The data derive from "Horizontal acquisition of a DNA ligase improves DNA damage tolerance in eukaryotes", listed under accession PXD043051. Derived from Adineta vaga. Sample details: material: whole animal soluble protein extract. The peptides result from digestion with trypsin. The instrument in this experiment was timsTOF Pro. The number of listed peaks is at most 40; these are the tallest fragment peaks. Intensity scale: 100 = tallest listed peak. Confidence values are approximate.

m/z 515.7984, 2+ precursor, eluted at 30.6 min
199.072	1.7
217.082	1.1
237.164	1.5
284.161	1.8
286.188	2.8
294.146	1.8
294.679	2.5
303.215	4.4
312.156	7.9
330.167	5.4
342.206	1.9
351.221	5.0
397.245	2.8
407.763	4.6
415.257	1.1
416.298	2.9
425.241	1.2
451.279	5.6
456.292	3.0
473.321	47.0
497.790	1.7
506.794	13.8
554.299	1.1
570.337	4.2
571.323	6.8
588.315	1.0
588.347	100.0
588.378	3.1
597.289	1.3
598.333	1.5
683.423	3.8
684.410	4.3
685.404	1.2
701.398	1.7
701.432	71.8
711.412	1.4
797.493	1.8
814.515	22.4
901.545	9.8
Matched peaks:
303.22 y2+
416.30 y3+
473.32 y4+
237.16 y4++
588.35 y5+
294.68 y5++
701.43 y6+
351.22 y6++
814.52 y7+
407.76 y7++
901.55 y8+
451.28 y8++
217.08 b2+
330.17 b3+
286.19 y2-NH3+
456.29 y4-NH3+
570.34 y5-H2O+
571.32 y5-NH3+
683.42 y6-H2O+
684.41 y6-NH3+
797.49 y7-NH3+
199.07 b2-H2O+
312.16 b3-H2O+
425.24 b4-H2O+
597.29 b6-H2O+
506.79 p-H2O++
342.21 int(IID)
Rank 1: ESIIDGIKR, tentative; alternatively ESLIDGIKR, tentative
Neutral mass: 1029.582 Da